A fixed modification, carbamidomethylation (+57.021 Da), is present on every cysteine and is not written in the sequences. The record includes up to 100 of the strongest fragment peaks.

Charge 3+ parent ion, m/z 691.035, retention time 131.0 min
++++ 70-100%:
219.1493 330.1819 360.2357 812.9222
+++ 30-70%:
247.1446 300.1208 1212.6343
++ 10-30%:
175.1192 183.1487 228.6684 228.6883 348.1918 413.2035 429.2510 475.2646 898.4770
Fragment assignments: {"175.1192": "y1", "219.1493": "a2", "247.1446": "b2", "300.1208": "int PSD", "330.1819": "b3-18", "348.1918": "b3", "360.2357": "y3", "413.2035": "int PSDL", "429.2510": "b4-18", "475.2646": "y4", "812.9222": "y15^2+", "898.4770": "y7", "1212.6343": "y11"}
Matches:
- VFTVPSDLSGGLYFLN[Deamidated]GKR, 90%
Modified residues: deamidation on N16; Bonds covered: 8 of 18; Protein match: Aldehyde dehydrogenase domain-containing protein (alh-12, Q7Z1Q3); Organism: Caenorhabditis elegans

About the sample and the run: Organism of origin: Caenorhabditis elegans. Sample conditions: material: whole animals, neuronal proteins labelled by TurboID; genotype: pan-neuronal pkc-1(A160E) gain of function; pan-neuronal TurboID; time: young adult; extract: streptavidin-enriched proteins, total peptides. The peptides result from digestion with trypsin. Fragmentation was carried out by HCD, with Q Exactive HF as the instrument.